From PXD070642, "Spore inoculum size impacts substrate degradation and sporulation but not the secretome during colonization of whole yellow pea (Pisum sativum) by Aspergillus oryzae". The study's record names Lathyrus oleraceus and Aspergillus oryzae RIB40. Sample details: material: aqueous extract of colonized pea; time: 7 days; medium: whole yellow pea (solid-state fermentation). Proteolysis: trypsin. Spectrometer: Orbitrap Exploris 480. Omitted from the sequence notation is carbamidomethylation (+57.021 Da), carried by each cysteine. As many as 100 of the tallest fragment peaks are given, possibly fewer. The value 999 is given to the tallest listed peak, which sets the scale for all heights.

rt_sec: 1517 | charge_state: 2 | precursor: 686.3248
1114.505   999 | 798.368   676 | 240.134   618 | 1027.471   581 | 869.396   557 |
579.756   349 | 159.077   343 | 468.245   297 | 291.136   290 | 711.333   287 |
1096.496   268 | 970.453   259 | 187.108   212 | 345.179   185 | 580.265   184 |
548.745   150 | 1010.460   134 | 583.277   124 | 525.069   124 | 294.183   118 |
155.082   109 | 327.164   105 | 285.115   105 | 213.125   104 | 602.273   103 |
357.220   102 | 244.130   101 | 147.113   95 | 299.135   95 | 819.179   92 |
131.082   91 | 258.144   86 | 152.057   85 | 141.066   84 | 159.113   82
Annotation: 147.113 is y1 +K, 294.183 is y2 +F, 468.245 is y4 +SS, 583.277 is y5 +D, 711.333 is y7 +GA, 798.368 is y8 +S, 869.396 is y9 +A, 970.453 is y10 +T, 1027.471 is y11 +G, 1114.505 is y12 +S, 159.077 is b2 +GT, 258.144 is b3 +V, 345.179 is b4 +S, 1010.460 is y11-NH3, 1096.496 is y12-H2O, 548.745 is y12-H2O++, 141.066 is b2-H2O, 240.134 is b3-H2O, 327.164 is b4-H2O, 131.082 is a2, 159.113 is VS-CO internal, 187.108 is VS internal, 244.130 is VSG internal
Best match: GTVSGTASGADSSFK
Confidence: 99%
PTMs: none
Calculated monoisotopic mass: 1370.6314 Da
Precursor mass error: +2.7 ppm
Cleavages seen: 11 of 14
Protein's organism: Aspergillus oryzae
Observed mass: 1370.635 Da
Order taken from the database: G1-T2, G9-A10